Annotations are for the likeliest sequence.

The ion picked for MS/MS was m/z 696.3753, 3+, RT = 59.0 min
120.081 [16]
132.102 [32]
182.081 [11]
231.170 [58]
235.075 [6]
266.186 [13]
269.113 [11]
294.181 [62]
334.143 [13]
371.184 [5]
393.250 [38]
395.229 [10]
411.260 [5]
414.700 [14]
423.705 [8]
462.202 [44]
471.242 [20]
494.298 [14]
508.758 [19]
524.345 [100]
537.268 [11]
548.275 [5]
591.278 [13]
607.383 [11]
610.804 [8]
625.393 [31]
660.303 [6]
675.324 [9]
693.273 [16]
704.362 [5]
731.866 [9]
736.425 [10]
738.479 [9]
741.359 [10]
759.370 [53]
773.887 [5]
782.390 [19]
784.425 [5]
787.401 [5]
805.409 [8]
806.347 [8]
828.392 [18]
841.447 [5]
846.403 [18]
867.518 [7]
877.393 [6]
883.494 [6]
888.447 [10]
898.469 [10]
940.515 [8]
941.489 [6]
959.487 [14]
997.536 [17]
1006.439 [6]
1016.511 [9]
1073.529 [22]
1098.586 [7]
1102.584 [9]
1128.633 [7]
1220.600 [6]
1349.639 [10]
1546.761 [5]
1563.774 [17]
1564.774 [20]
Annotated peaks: 132.102 [y1 +L]; 231.170 [y2 +V]; 524.345 [y5 +PPV]; 625.393 [y6 +T]; 738.479 [y7 +I]; 867.518 [y8 +E]; 1128.633 [y11 +GGF]; 235.075 [b2 +M(+15.99)S]; 334.143 [b3 +V]; 462.202 [b4 +Q]; 660.303 [b6 +PT]; 759.370 [b7 +V]; 846.403 [b8 +S]; 959.487 [b9 +L]; 1016.511 [b10 +G]; 1073.529 [b11 +G]; 1220.600 [b12 +F]; 1349.639 [b13 +E]; 1563.774 [b15 +IT]; 607.383 [y6-H2O]; 741.359 [b7-H2O]; 828.392 [b8-H2O]; 294.181 [int PPV]; 393.250 [int PPVV]; 395.229 [int TPPV]; 120.081 [imm(F)]; 1564.774 [b15 iso1]
First choice: M(+15.99)SVQPTVSLGGFEITPPVVL
Assignment confidence: 99%
Mods: oxidation on M1
Precursor mass error: +1.0 ppm
Share of listed intensity explained: 65%
Bonds covered: 15 of 19
Precursor neutral mass: 2086.104 Da

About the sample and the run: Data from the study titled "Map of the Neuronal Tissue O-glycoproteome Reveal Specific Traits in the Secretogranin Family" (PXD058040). organism=Homo sapiens. Sample details: strain: SH-SY5Y; material: conditioned culture medium (secretome); genotype: wild type; medium: serum-free RPMI. Protease: trypsin. Tandem mass spectra were obtained on Orbitrap Fusion by means of HCD fragmentation.